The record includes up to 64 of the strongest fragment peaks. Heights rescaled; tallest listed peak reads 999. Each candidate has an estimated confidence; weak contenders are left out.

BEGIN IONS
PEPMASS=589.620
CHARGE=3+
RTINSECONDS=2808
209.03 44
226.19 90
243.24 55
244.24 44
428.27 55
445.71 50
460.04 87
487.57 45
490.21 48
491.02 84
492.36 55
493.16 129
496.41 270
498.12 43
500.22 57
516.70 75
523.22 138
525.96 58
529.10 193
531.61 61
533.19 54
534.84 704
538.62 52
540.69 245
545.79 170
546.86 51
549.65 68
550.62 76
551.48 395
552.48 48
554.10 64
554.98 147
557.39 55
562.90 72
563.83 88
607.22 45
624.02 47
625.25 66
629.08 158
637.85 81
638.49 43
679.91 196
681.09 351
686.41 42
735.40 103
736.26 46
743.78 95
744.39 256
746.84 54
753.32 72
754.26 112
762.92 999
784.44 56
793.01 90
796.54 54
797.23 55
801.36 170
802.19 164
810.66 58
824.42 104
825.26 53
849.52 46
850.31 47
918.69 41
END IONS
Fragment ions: 226.19 (b2-H2O) | 460.04 (b7²⁺) | 493.16 (y4) | 496.41 (b12³⁺) | 534.84 (b13³⁺) | 545.79 (y9²⁺) | 551.48 (y13³⁺) | 607.22 (y5) | 624.02 (y10²⁺) | 629.08 (b10-H2O²⁺) | 637.85 (b10²⁺) | 681.09 (y11²⁺) | 686.41 (b11²⁺) | 735.40 (y6) | 736.26 (y6 iso1) | 743.78 (b12²⁺) | 801.36 (b13²⁺) | 849.52 (y7)
Ranked matches: {"DKYNRQINKNPDDF": "very strong"}
Formula: C76H115N23O26; Theoretical neutral mass: 1765.8384 Da; Bonds covered: 11 of 13; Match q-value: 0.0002; Protein: Pre-mRNA-processing factor 39 (prp39, O74970); Stretches of unproven order: K2-Y3, Q6-I7

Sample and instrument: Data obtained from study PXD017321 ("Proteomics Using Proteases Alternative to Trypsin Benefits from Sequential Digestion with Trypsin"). Species of origin: Schizosaccharomyces pombe OY26. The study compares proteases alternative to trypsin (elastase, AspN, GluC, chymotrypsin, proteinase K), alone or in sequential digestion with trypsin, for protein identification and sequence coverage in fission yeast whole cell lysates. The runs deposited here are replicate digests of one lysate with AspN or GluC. Sample conditions: strain: oy26; material: whole cell lysate; extract: in-gel digest with AspN. Peptides were generated by digestion with Asp-N. Note that the data were acquired on LTQ Orbitrap Elite with CID fragmentation. Fragment masses are of low resolution, good to about 0.5 m/z.